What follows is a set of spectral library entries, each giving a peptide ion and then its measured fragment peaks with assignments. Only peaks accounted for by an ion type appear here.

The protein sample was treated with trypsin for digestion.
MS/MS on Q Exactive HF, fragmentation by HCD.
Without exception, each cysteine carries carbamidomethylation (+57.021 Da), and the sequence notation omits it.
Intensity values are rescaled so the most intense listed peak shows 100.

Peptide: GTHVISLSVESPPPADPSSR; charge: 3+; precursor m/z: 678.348
- m=157.097;h=8 "int(SP-CO)"
- m=159.113;h=5 "int(SV-CO)"
- m=167.117;h=3 "int(PP-CO)"
- m=173.128;h=4 "int(IS-CO)"
- m=185.092;h=7 "int(SP)"
- m=187.108;h=5 "int(SV)"
- m=195.113;h=8 "int(PP)"
- m=199.071;h=5 "int(ES-H2O)"
- m=201.124;h=3 "int(IS)"
- m=217.082;h=5 "int(ES)"
- m=229.118;h=4 "int(VE)"
- m=284.124;h=5 "int(PAD)"
- m=296.137;h=11 "b3"
- m=298.139;h=2 "int(SVE-H2O)"
- m=316.150;h=4 "int(SVE)"
- m=365.181;h=15 "y7^2"
- m=367.208;h=3 "a4"
- m=381.176;h=6 "int(PPAD)"
- m=395.204;h=22 "b4"
- m=413.706;h=55 "y8^2"
- m=438.749;h=4 "b9-H2O^2"
- m=439.252;h=4 "b9-H2O^2 isotope"
- m=446.236;h=93 "y4"
- m=462.232;h=100 "y9^2"
- m=478.230;h=19 "int(PPPAD)"
- m=503.268;h=2 "b10-H2O^2"
- m=505.748;h=6 "y10^2"
- m=508.288;h=23 "b5"
- m=512.275;h=4 "b10^2"
- m=546.787;h=3 "b11-H2O^2"
- m=555.792;h=3 "b11^2"
- m=561.266;h=4 "y5"
- m=577.307;h=10 "b6-H2O"
- m=595.321;h=12 "b6"
- m=690.392;h=16 "b7-H2O"
- m=708.404;h=19 "b7"
- m=729.352;h=54 "y7"
- m=777.424;h=23 "b8-H2O"
- m=795.435;h=29 "b8"
- m=809.376;h=3 "y8-NH3"
- m=826.405;h=93 "y8"
- m=876.493;h=20 "b9-H2O"
- m=894.500;h=8 "b9"
- m=923.457;h=69 "y9"
- m=1010.489;h=21 "y10"
- m=1023.547;h=17 "b10"
- m=1092.570;h=19 "b11-H2O"
- m=1110.577;h=20 "b11"
- m=1139.526;h=5 "y11"
Match confidence: almost certain, 99%

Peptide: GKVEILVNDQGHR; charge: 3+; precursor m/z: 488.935
- m=169.097;h=15 "b2-NH3"
- m=175.119;h=27 "y1"
- m=185.165;h=9 "int(LV-CO)"
- m=186.124;h=55 "b2"
- m=199.181;h=10 "int(IL-CO)"
- m=201.123;h=10 "int(VE-CO)"
- m=213.160;h=8 "int(LV)"
- m=214.117;h=4 "int(VN)"
- m=215.139;h=16 "int(EI-CO)"
- m=227.176;h=6 "int(IL)"
- m=229.118;h=34 "int(VE)"
- m=240.619;h=12 "y4-NH3^2"
- m=243.134;h=14 "int(EI)"
- m=249.133;h=7 "y4^2"
- m=267.181;h=17 "b3-H2O"
- m=285.192;h=20 "b3"
- m=312.179;h=8 "y2"
- m=338.207;h=5 "int(EIL-H2O)"
- m=342.203;h=21 "int(VEI)"
- m=355.155;h=7 "y6-NH3^2"
- m=356.218;h=12 "int(EIL)"
- m=363.667;h=10 "y6^2"
- m=369.199;h=37 "y3"
- m=413.202;h=9 "y7^2"
- m=414.235;h=12 "b4"
- m=455.286;h=7 "int(VEIL)"
- m=461.230;h=6 "y8-NH3^2"
- m=469.744;h=8 "y8^2"
- m=479.246;h=4 "y4-H2O"
- m=480.232;h=14 "y4-NH3"
- m=497.259;h=44 "y4"
- m=499.325;h=5 "a5"
- m=509.308;h=6 "b5-H2O"
- m=526.286;h=8 "y9^2"
- m=527.319;h=44 "b5"
- m=612.285;h=35 "y5"
- m=612.407;h=11 "a6"
- m=640.344;h=6 "y11^2"
- m=640.401;h=49 "b6"
- m=708.311;h=4 "y6-H2O"
- m=709.301;h=16 "y6-NH3"
- m=726.327;h=100 "y6"
- m=739.470;h=12 "b7"
- m=808.372;h=7 "y7-NH3"
- m=825.396;h=44 "y7"
- m=921.459;h=5 "y8-NH3"
- m=938.482;h=23 "y8"
- m=1051.557;h=10 "y9"
Match confidence: almost certain, 99%

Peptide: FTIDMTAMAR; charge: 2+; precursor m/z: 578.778
- m=175.119;h=10 "y1"
- m=187.144;h=15 "int(TI-CO)"
- m=197.128;h=3 "int(TI-H2O)"
- m=201.123;h=3 "int(ID-CO)"
- m=215.139;h=6 "int(TI)"
- m=221.128;h=54 "a2"
- m=229.118;h=5 "int(ID)"
- m=231.112;h=22 "b2-H2O"
- m=246.156;h=2 "y2"
- m=249.123;h=36 "b2"
- m=330.166;h=6 "int(TID)"
- m=344.196;h=10 "b3-H2O"
- m=377.197;h=8 "y3"
- m=448.233;h=15 "y4"
- m=477.235;h=7 "b4"
- m=549.281;h=38 "y5"
- m=680.321;h=52 "y6"
- m=777.334;h=4 "y7-H2O"
- m=778.326;h=2 "y7-NH3"
- m=795.348;h=100 "y7"
- m=890.422;h=3 "y8-H2O"
- m=908.432;h=85 "y8"
- m=1009.478;h=19 "y9"
Match confidence: almost certain, 99%